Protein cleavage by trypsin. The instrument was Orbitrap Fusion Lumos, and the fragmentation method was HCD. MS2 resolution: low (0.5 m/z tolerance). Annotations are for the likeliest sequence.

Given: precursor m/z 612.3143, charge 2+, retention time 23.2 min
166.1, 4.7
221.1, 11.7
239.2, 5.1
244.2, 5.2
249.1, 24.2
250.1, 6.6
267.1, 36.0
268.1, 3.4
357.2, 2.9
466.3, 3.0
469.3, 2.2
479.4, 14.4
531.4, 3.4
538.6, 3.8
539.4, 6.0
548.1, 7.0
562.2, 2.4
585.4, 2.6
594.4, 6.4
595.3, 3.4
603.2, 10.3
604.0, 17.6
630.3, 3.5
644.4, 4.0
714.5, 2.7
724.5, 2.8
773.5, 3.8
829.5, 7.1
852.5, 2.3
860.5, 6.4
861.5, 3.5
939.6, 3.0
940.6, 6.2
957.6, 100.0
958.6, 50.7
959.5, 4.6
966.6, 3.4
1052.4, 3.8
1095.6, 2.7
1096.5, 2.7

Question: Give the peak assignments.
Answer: a2 = 239.2, y2 = 244.2, b2-H2O = 249.1, b2 = 267.1, y8^2 = 479.4, y4 = 531.4, b5-H2O = 562.2, prec-H2O^2 = 603.2, y5 = 644.4, y6 = 773.5, y7 = 860.5, y7 M+1 = 861.5, y8-H2O = 939.6, y8-NH3 = 940.6, y8 = 957.6, y8 M+1 = 958.6

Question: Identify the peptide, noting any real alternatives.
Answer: EHPSELMRPK 99%

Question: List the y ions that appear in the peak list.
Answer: y2, y4, y5, y6, y7 and y8.